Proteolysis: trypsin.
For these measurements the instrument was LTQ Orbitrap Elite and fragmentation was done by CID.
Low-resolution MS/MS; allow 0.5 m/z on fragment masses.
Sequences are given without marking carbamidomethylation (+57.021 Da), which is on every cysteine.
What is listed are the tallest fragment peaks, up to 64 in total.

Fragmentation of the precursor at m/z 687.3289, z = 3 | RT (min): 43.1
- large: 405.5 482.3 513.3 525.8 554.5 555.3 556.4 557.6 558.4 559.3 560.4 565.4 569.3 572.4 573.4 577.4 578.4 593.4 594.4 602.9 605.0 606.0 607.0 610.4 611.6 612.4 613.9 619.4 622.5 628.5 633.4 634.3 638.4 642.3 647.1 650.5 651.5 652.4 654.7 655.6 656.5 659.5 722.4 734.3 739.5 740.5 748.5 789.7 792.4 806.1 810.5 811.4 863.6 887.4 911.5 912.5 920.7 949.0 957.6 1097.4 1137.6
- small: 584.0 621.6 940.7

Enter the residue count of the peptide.
Residues: 18.

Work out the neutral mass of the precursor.
From (m/z − 1.00728) × 3 we get 2058.965 Da.

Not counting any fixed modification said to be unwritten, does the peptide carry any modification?
No reportable modification.

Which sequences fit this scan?
YGNDDDRVDSIAQEVVHK
Probability: 0.99
Not ruled out: n/a

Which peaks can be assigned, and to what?
- 482.3: y4
- 525.8: b9^2
- 569.3: b10^2
- 593.4: y5-18
- 594.4: y5-17
- 611.6: y5
- 739.5: y6
- 740.5: y6 M+1
- 748.5: y13^2
- 792.4: y7-18
- 806.1: y14^2
- 810.5: y7
- 811.4: y7 M+1
- 863.6: y15^2
- 920.7: y16^2
- 949.0: y17^2
- 957.6: b17^2
- 1137.6: b10

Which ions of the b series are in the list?
b9, b10 and b17.

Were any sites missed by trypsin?
n = 1; after R7.

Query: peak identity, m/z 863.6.
mz=863.6; ion=y15^2; description=the last 15 residues (DDDRVDSIAQEVVHK), charge 2+

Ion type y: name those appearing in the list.
y4, y5, y6, y7, y13, y14, y15, y16 and y17.